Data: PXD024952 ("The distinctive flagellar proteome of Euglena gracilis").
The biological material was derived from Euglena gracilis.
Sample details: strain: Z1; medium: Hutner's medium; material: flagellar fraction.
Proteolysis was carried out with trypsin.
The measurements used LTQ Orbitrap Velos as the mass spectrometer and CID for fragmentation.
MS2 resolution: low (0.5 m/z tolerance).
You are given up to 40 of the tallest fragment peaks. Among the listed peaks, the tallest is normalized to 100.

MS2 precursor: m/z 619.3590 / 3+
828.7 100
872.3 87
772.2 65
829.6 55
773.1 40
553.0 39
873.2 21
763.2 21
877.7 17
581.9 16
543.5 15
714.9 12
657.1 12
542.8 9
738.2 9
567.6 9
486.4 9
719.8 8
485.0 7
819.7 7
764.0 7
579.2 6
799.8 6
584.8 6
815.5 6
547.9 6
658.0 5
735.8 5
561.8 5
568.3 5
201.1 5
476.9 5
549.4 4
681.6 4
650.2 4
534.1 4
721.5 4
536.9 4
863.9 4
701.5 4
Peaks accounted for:
542.8: y9^2
714.9: y12^2
828.7: y14^2
553.0: y14^3
872.3: y15^2
581.9: y15^3
201.1: b2
772.2: b7
486.4: y8^2 or y4
657.1: b6 or y11^2
763.2: y13-H2O^2 or y13-NH3^2
773.1: b7+i
Likeliest peptide: LSIDDLDIKDKNVLVR
ID confidence: probable
Alternative assignments: n/a
Modifications: none
Intensity explained: 63%
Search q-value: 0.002
Protein: Phosphoglycerate kinase (PGKS, Q66PT2)
Location: 10-25
Neutral mass: 1855.055 Da
Order not fixed by the main ion series: I3-D4, D5-D7, I8-R16